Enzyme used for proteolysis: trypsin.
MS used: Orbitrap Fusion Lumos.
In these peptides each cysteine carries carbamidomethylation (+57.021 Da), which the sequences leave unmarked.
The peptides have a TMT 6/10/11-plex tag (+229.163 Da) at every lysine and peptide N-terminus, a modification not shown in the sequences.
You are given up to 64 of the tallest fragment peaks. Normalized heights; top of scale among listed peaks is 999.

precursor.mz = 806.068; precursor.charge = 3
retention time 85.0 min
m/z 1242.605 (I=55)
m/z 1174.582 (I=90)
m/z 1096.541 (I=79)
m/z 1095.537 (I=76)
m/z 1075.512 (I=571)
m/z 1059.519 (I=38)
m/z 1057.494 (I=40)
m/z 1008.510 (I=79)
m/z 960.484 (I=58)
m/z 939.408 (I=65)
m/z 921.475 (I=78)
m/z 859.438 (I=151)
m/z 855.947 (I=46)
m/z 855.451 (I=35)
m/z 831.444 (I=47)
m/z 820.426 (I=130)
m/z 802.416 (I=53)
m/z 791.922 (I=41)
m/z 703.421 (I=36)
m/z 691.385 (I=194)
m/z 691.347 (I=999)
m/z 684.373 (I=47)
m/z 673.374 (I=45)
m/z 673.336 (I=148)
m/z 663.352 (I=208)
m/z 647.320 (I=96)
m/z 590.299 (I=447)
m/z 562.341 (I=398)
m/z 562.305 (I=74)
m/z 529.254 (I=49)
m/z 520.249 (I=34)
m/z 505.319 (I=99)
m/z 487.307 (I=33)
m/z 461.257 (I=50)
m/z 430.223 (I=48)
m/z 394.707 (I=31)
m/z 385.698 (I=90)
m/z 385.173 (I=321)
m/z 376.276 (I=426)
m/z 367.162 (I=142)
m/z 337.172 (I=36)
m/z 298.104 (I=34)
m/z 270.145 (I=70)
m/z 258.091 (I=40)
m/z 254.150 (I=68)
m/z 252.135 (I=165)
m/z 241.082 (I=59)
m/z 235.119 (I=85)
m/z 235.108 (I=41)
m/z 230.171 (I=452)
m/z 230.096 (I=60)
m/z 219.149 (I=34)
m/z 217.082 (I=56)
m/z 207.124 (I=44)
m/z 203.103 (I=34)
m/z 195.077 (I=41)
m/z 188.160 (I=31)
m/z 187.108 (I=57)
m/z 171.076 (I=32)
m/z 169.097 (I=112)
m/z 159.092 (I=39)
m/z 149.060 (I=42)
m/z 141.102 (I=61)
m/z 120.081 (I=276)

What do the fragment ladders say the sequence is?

The precursor, m/z 806.068 with charge state 3+, has neutral mass 2415.182 Da.

y series, read from the C-terminus, starting from water plus a proton (19.018):
y1 376.276: +357.258 = K(+229.16)
y2 505.319: +129.043 = E
y3 562.341: +57.022 = G
y4 691.385: +129.044 = E
y5 820.426: +129.041 = E
y6 921.475: +101.049 = T
y7 1008.510: +87.035 = S
y8 1095.537: +87.027 = S
y9 1242.605: +147.068 = F
MH+ minus the last y ion: 1173.58 = a gap of unknown composition

b ions read from the N-terminal end; the starting point is a proton (1.007):
b 461.257: +460.250 = a gap consistent with A + C(+57.02), after taking off the terminal +229.16
b 590.299: +129.042 = E
b 691.347: +101.048 = T
b 859.438: +168.091 = a gap consistent with A + P
b 960.484: +101.046 = T
b 1075.512: +115.028 = D
b 1174.582: +99.070 = V

The steps fix (460.250 Da)ET(168.091 Da)TDVFSSTEEGEK, where a mass stands for residues that they leave open.

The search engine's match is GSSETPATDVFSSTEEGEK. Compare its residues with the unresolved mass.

- [+229.1629]-GSS: calculated 460.248, observed 460.250
- PA: calculated 168.090, observed 168.091
Its calculated mass is 2415.169 Da, and the precursor gives 2415.182.

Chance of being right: 0.99
Annotation:
120.081 → immonium F
141.102 → internal PA-CO
169.097 → internal PA
217.082 → internal SE
230.171 → tag ion
235.108 → internal FS
252.135 → internal TPA-H2O
270.145 → internal TPA
376.276 → y1
385.173 → internal PATD
461.257 → b3
487.307 → y2-H2O
505.319 → y2
562.305 → a4
562.341 → y3
590.299 → b4
663.352 → a5
673.336 → b5-H2O
673.374 → y4-H2O
691.347 → b5
691.385 → y4
802.416 → y5-H2O
820.426 → y5
831.444 → a7
859.438 → b7
921.475 → y6
960.484 → b8
1008.510 → y7
1057.494 → b9-H2O
1075.512 → b9
1095.537 → y8
1096.541 → y8 isotope
1174.582 → b10
1242.605 → y9